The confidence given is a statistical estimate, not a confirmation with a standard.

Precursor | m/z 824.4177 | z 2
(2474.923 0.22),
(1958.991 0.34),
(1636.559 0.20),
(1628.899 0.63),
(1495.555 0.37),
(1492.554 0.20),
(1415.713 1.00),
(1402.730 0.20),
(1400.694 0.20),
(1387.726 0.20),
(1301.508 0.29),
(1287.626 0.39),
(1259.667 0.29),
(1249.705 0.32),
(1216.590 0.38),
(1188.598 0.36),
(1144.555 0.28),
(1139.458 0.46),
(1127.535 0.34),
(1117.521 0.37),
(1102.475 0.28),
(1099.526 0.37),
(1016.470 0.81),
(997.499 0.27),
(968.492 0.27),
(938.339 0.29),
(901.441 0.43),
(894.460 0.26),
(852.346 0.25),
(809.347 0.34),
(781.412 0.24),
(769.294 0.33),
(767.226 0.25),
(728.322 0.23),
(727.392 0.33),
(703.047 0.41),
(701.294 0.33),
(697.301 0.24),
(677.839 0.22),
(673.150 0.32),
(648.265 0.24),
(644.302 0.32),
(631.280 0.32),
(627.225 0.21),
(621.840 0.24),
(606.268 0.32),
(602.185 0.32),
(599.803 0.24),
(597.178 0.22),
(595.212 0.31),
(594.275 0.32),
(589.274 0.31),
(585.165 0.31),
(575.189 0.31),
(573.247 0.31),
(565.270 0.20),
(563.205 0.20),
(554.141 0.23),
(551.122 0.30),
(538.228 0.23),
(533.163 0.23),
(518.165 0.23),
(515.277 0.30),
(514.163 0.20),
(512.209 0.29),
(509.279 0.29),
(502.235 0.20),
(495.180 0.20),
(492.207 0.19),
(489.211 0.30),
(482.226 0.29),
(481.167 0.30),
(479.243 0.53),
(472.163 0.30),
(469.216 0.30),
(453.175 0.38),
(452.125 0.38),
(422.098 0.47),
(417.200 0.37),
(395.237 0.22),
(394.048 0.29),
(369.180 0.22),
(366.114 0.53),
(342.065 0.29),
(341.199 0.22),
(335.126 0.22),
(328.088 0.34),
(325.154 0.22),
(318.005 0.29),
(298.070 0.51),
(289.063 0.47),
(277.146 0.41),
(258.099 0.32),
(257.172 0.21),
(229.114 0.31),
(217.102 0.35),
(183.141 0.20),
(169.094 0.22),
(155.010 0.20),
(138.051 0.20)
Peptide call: DLRSWTAADTVAQIT [90%]
Formula: C71H114N20O25
Precursor error: -3.4 ppm
Explained intensity: 15%
Bonds covered: 7 of 14
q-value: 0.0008
Source protein: HLA class I histocompatibility antigen, alpha chain F (HLA-F, P30511)
Location: 150-164
Taxon: Homo sapiens
Observed mass: 1646.821 Da
Ion assignments:
* 1415.713 = b13
* 1016.470 = b9
* 901.441 = b8
* 1287.626 = b12
* 1216.590 = b11
* 1117.521 = b10
* 1099.526 = b10-H2O
* 1188.598 = a11
* 229.114 = b2
* 599.803 = b11-H2O^2+

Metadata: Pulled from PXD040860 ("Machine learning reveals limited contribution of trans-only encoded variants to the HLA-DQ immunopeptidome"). Organism(s): Homo sapiens. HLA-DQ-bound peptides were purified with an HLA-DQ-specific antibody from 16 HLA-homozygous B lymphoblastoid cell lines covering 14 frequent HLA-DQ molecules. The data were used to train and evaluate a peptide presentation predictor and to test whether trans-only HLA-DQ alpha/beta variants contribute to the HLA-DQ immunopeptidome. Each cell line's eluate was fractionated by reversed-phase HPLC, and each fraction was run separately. Sample details: run type: fraction series; strain: IHW09052; material: HLA-homozygous B lymphoblastoid cells; medium: RPMI with 15% fetal bovine serum and sodium pyruvate; extract: HLA-DQ-bound peptides (SPVL3 antibody affinity eluate); fraction: RP-HPLC fraction 22. Measurement was carried out with no protease digestion. For these measurements the instrument was TripleTOF 5600.